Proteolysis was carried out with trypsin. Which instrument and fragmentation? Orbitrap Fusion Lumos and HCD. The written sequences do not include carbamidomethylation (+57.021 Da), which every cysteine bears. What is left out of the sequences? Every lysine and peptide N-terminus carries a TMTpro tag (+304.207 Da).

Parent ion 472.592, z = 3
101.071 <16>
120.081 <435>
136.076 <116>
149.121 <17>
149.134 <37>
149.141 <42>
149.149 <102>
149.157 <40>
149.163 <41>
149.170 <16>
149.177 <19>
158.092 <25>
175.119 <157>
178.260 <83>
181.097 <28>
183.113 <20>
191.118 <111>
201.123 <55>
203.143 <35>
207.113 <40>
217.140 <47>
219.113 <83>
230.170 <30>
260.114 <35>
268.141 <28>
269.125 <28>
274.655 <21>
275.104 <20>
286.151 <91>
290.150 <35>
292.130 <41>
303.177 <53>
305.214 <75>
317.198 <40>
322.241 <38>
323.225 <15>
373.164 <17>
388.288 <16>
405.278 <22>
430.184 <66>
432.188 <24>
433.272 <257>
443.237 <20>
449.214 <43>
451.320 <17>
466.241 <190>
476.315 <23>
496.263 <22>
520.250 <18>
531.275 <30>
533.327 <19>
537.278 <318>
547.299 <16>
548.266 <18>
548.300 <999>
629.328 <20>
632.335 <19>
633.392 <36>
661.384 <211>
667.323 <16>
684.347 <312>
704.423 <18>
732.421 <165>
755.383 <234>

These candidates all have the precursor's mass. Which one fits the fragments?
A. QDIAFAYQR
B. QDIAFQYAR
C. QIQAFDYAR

Option A, QDIAFAYQR.

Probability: 99%
Annotation: 101.071 immonium Q; 120.081 immonium F; 136.076 immonium Y; 158.092 y1-17; 175.119 y1; 191.118 int AF-28; 219.113 int AF; 286.151 y2-17; 290.150 int AFA; 292.130 int YQ; 303.177 y2; 305.214 intact tag; 405.278 a1; 433.272 b1; 449.214 y3-17; 466.241 y3; 520.250 y4-17; 531.275 b2-17; 537.278 y4; 548.300 b2; 633.392 a3; 661.384 b3; 667.323 y5-17; 684.347 y5; 704.423 a4; 732.421 b4; 755.383 y6